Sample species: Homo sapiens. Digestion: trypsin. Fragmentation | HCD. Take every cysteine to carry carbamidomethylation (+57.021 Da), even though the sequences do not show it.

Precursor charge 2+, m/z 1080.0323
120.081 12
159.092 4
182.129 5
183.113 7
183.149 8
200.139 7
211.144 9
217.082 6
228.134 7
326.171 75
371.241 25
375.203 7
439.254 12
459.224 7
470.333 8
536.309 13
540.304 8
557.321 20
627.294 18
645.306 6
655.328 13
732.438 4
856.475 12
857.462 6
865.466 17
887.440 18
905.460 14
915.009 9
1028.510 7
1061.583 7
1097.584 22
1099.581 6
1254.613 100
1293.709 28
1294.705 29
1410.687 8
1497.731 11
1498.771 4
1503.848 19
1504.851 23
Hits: {"QVFTWSGVPEGDGLEWPVR": "99%"}
Theoretical neutral mass: 2158.0484 Da
Precursor error: +0.8 ppm
Protein match: Palmitoyltransferase ZDHHC6 (ZDHHC6, Q9H6R6)
Order taken from the database: Q1-V2, T4-W5, G7-V8, P9-E10, G11-D12, G13-E15, P17-R19
Ion assignments: 120.08 -> imm(F), 159.09 -> imm(W), 200.14 -> a2, 228.13 -> b2, 326.17 -> int. VPE, 371.24 -> y3, 375.20 -> b3, 459.22 -> b4-NH3, 557.32 -> y4, 645.31 -> b5-NH3, 856.48 -> y7, 887.44 -> b8-H2O, 905.46 -> b8, 1028.51 -> y9, 1254.61 -> y11, 1410.69 -> y13, 1497.73 -> y14